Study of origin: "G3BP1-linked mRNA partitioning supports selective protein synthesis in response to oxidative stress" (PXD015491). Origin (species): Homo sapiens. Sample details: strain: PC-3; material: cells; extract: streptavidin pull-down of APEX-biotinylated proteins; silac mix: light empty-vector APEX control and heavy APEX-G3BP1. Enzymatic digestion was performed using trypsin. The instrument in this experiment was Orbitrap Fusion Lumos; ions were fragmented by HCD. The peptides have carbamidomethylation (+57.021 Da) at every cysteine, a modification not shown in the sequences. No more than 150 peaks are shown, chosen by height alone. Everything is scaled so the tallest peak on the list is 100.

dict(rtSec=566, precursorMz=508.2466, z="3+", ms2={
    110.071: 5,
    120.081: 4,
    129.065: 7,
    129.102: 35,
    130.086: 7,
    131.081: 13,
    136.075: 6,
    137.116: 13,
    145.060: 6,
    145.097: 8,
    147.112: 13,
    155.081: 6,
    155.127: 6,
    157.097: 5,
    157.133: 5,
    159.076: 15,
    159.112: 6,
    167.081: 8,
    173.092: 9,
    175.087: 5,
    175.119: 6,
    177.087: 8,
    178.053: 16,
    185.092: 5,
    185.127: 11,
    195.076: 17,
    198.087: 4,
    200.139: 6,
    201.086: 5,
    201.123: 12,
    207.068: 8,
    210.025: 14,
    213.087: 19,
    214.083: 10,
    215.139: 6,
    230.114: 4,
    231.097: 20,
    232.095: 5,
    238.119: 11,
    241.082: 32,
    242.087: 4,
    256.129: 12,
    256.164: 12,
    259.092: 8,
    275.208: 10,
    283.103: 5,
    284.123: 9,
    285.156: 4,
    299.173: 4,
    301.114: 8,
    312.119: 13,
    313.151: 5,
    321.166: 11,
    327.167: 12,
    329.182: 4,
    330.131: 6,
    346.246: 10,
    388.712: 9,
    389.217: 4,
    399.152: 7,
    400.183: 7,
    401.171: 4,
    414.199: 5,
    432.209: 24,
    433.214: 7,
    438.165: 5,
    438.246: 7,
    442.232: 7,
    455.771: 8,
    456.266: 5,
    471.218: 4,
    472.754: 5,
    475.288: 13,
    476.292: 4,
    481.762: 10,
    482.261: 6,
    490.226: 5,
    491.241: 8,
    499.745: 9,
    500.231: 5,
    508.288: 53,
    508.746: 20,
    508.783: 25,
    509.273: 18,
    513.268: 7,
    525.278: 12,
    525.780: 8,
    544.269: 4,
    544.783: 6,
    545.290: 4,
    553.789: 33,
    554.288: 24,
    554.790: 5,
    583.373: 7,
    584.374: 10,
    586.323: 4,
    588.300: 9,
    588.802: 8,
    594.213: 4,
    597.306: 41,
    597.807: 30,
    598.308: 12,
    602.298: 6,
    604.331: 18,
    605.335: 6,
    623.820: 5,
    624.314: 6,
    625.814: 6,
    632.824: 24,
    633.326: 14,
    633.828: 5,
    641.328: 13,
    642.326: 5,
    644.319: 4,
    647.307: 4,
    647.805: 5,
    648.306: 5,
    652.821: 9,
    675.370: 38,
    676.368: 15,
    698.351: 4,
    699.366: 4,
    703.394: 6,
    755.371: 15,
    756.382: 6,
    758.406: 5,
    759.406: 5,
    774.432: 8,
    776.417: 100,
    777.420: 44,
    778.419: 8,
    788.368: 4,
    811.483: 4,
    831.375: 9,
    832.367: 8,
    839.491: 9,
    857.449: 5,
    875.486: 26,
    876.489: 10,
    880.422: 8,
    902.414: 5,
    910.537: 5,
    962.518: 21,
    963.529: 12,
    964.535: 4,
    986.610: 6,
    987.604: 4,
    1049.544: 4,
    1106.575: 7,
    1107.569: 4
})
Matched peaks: 147.112 = y1 +K, 275.208 = y2 +K, 346.246 = y3 +A, 475.288 = y4 +E, 604.331 = y5 +E, 675.370 = y6 +A, 776.417 = y7 +T, 388.712 = y7^2, 875.486 = y8 +V, 438.246 = y8^2, 962.518 = y9 +S, 481.762 = y9^2, 1049.544 = y10 +S, 525.278 = y10^2, 1106.575 = y11 +G, 553.789 = y11^2, 597.306 = y12^2 +S, 632.824 = y13^2 +A, 259.092 = b2 +EE, 330.131 = b3 +A, 129.102 = y1-H2O, 130.086 = y1-NH3, 586.323 = y5-H2O, 329.182 = y6-H2O^2, 758.406 = y7-H2O, 472.754 = y9-H2O^2, 544.783 = y11-H2O^2, 588.300 = y12-H2O^2, 623.820 = y13-H2O^2, 624.314 = y13-NH3^2, 241.082 = b2-H2O, 312.119 = b3-H2O, 399.152 = b4-H2O, 231.097 = a2, 131.081 = int(AS-CO), 145.060 = int(SG), 145.097 = int(TA-CO), 155.081 = int(TA-H2O), 159.076 = int(AS), 173.092 = int(TA), 200.139 = int(AK), 201.086 = int(EA), 201.123 = int(VT), 214.083 = int(SGS-H2O), 232.095 = int(SGS), 401.171 = int(AEEA), 242.087 = b2-H2O isotope, 389.217 = y7^2 isotope, 476.292 = y4 isotope, 482.261 = y9^2 isotope, 525.780 = y10^2 isotope, 545.290 = y11-H2O^2 isotope, 554.288 = y11^2 isotope, 554.790 = y11^2 2nd isotope, 588.802 = y12-H2O^2 isotope, 597.807 = y12^2 isotope, 598.308 = y12^2 2nd isotope, 605.335 = y5 isotope, 633.326 = y13^2 isotope, 633.828 = y13^2 2nd isotope, 676.368 = y6 isotope, 759.406 = y7-H2O isotope, 777.420 = y7 isotope, 778.419 = y7 2nd isotope, 876.489 = y8 isotope, 963.529 = y9 isotope, 964.535 = y9 2nd isotope, 1107.569 = y11 isotope
Potential peptides:
1. EEASGSSVTAEEAKK, near certain
Mods: none
Monoisotopic mass: 1521.7158 Da
Precursor mass error: +1.4 ppm
Share of listed intensity explained: 56%
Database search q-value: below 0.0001
Protein match: X-ray repair cross-complementing protein 5 (XRCC5, P13010)
Position in protein: 689-703
Species: Homo sapiens
Precursor neutral mass: 1521.718 Da